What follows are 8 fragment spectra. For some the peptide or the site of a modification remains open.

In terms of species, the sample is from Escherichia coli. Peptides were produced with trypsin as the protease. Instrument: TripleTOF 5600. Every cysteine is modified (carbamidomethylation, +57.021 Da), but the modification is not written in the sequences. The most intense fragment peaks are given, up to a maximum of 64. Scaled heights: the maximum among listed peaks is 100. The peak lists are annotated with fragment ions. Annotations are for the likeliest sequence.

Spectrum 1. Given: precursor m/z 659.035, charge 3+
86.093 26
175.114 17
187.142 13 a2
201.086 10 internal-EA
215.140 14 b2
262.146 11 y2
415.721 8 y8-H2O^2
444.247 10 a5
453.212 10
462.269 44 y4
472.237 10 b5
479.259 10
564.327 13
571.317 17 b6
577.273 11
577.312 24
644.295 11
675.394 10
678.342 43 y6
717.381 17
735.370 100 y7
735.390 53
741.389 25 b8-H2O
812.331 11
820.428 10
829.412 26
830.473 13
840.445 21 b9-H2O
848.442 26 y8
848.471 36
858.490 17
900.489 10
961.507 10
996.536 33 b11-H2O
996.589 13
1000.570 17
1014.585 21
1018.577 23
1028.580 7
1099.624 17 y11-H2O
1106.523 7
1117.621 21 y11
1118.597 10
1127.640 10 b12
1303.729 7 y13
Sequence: LTEAGVTSVVGLLGTDSISR, very strong, 99%
Modifications: none
Share of listed intensity explained: 50%
Bond coverage: 10 of 19
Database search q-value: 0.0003
Order not shown by the fragments: L1-T2, E3-G5, S8-V9, V10-L12, T15-D16, S17-I18, S19-R20

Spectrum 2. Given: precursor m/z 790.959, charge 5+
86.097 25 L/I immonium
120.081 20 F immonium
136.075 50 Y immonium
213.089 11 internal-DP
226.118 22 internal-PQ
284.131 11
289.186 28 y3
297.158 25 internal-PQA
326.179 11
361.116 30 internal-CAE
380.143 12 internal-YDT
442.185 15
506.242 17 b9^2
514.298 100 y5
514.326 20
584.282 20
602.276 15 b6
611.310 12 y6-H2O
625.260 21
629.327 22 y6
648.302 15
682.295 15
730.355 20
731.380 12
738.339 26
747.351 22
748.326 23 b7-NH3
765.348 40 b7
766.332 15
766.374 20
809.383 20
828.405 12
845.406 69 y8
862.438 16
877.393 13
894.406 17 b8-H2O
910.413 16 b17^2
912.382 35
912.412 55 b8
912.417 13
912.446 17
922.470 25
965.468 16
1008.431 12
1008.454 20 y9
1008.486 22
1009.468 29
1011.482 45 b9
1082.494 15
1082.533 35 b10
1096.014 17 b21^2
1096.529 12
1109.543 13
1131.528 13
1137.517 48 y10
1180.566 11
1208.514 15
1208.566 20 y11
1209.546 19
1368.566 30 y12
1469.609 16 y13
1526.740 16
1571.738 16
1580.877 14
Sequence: DGKAETYFVALDDTGHVINSGYQTCAEYDTDPQAAK, strong, 90%
Modifications: only the fixed ones
Share of listed intensity explained: 58%
Bond coverage: 16 of 35
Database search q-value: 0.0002
Order not shown by the fragments: D1-T6, L11-V17, I18-G21, Y22-Q23, D29-T30, P32-Q33, A34-K36

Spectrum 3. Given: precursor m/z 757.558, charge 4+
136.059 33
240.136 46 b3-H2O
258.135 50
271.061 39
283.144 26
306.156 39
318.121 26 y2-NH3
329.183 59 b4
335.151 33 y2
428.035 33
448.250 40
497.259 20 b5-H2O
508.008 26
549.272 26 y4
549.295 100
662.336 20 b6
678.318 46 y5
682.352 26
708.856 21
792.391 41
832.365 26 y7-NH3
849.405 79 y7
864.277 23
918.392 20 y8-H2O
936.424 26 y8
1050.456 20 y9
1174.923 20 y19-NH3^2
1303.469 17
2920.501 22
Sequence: ASVAWFYEGCGHCEYCNSGNETLCR, strong, 90%
Modifications: only the fixed ones
Share of listed intensity explained: 46%
Bond coverage: 8 of 24
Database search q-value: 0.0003
Order not shown by the fragments: A1-A4, W5-F6, Y7-C16, G19-N20, T22-L23, C24-R25

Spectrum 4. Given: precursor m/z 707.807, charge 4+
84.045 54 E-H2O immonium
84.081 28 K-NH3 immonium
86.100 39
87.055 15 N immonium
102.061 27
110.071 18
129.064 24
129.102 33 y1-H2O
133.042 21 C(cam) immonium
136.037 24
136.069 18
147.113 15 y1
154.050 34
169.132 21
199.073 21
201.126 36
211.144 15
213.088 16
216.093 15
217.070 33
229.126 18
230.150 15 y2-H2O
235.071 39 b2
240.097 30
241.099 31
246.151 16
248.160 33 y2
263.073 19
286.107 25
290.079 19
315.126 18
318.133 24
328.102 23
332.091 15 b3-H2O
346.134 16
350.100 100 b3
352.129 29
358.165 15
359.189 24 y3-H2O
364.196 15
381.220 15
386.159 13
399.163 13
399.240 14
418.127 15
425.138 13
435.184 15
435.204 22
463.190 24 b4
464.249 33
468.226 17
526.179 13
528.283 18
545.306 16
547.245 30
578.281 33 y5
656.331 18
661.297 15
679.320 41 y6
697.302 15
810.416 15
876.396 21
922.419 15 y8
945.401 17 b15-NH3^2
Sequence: SM[Oxidation]DLEQECEQLREELNETNSETK, strong, 90%
Modifications: oxidation on M2
Share of listed intensity explained: 35%
Bond coverage: 8 of 22
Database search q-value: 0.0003
Order not shown by the fragments: S1-M2, E5-L15, N16-E17, N19-E21

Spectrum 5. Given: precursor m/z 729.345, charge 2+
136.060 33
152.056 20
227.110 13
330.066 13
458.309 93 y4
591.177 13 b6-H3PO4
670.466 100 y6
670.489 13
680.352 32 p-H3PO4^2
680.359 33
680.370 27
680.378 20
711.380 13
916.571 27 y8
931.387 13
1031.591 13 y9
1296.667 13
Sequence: DS[Phospho]GSDM[Oxidation]VLVGLLR, moderate, 65%; alternatively DSGS[Phospho]DM[Oxidation]VLVGLLR, very weak, 20%
Localization is not certain.

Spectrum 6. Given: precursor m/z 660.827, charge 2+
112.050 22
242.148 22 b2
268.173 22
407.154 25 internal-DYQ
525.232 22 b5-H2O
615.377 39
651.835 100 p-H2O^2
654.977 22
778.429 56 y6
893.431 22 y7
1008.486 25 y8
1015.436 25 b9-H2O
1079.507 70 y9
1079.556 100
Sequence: QIADDYQQALR, strong, 90%
Modifications: none
Share of listed intensity explained: 64%
Bond coverage: 4 of 10
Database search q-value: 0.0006
Order not shown by the fragments: Q1-I2, Y6-R11

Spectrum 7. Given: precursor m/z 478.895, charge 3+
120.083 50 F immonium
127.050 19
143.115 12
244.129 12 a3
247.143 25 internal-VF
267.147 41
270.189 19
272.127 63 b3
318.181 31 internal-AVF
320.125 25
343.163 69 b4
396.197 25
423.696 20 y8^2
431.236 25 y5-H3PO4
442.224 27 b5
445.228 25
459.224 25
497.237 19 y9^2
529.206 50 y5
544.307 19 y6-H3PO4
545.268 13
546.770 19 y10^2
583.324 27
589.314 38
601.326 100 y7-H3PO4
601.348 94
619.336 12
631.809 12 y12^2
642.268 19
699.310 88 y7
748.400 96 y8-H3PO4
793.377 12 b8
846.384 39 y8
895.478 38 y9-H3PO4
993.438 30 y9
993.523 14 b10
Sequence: GDVAVFFGLSGT[Phospho]GK, moderate, 65%; alternatively GDVAVFFGLS[Phospho]GTGK, very weak, 35%
Localization is not certain.

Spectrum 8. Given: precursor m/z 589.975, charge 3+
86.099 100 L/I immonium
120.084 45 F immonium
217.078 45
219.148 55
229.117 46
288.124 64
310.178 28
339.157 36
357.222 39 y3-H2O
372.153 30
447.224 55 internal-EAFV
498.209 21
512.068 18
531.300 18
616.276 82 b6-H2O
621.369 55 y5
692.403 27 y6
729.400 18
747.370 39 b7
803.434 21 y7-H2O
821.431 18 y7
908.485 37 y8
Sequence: QAGVYDLLSEAFVEVK, strong, 90%
Modifications: none
Share of listed intensity explained: 58%
Bond coverage: 5 of 15
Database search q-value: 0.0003
Order not shown by the fragments: Q1-L7, F12-K16